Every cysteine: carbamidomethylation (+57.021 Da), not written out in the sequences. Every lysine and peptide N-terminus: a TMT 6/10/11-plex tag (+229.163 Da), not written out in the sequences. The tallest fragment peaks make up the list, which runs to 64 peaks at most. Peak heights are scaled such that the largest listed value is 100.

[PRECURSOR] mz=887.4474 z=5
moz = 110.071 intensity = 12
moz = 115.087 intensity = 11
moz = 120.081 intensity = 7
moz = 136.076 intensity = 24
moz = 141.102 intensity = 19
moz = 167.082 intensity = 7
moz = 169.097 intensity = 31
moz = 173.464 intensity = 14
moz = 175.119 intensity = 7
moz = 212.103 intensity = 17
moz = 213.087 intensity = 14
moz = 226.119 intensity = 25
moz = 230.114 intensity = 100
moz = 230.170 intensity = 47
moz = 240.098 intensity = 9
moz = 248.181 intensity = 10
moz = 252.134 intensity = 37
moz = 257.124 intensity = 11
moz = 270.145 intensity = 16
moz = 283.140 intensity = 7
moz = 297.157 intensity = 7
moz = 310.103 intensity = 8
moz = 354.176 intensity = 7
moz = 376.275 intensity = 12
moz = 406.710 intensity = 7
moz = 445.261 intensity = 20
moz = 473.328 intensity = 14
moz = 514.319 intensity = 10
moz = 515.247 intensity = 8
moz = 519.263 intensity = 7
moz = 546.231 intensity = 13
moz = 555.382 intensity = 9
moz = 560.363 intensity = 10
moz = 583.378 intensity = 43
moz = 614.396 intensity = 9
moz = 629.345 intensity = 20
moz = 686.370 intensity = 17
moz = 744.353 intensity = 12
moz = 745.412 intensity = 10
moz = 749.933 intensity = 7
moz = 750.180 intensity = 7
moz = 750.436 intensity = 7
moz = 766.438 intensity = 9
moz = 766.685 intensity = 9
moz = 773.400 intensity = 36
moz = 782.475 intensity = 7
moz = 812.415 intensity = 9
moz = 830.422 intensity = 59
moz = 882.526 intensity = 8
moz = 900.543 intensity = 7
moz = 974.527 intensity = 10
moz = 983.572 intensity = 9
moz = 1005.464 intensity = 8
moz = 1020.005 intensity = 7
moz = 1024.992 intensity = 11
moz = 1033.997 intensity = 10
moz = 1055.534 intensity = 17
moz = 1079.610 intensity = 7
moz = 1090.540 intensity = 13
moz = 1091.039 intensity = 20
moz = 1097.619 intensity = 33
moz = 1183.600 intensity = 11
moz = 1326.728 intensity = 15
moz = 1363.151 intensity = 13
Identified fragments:
- y2 +PN, 230.11
- y7, 744.35
- y10 +PQK, 1326.73
- b3 +TGG, 445.26
- b5 +PS, 629.35
- b6 +G, 686.37
- b7 +S, 773.40
- b8 +G, 830.42
- b10 +PQ, 1055.53
- b11 +Q, 1183.60
- b18++, 1034.00
- b19++ +L, 1090.54
- b24++, 1363.15
- y2-H2O, 212.10
- y2-NH3, 213.09
- b8-H2O, 812.42
- b18-H2O++, 1024.99
- int(PA-CO), 141.10
- int(PA), 169.10
- int(PQ), 226.12
- int(PAT-H2O), 252.13
- int(QQ), 257.12
- int(PAT), 270.15
- int(GPQ), 283.14
- int(PQQ), 354.18
- int(PTTTN), 515.25
- int(PNYGN), 546.23
- int(PQK), 583.38
- int(PQKPTT), 882.53
- imm(H), 110.07
- imm(F), 120.08
- imm(Y), 136.08
- cleaved tag, 230.17
- b19++ 13C, 1091.04
Potential peptides:
* TGGPSGSGPQQQQQQFSHLPNYGNPATLPQKPTTTNPN: 90%
Modified residues: only the fixed ones
Calculated monoisotopic mass: 4432.2202 Da
Precursor mass error: -4.4 ppm
Backbone bonds with an ion: 13 of 37
Protein: R3H domain-containing protein (CTHT_0052000, G0SDJ4)
Residues: 764-801
Taxon: Chaetomium thermophilum
Measured neutral mass: 4432.201 Da

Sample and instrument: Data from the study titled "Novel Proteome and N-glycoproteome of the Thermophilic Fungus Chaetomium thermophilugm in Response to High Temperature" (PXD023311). In terms of species, the sample is from Thermochaetoides thermophila. Proteins were cut into peptides with trypsin. Run on Q Exactive Plus, fragmented with HCD.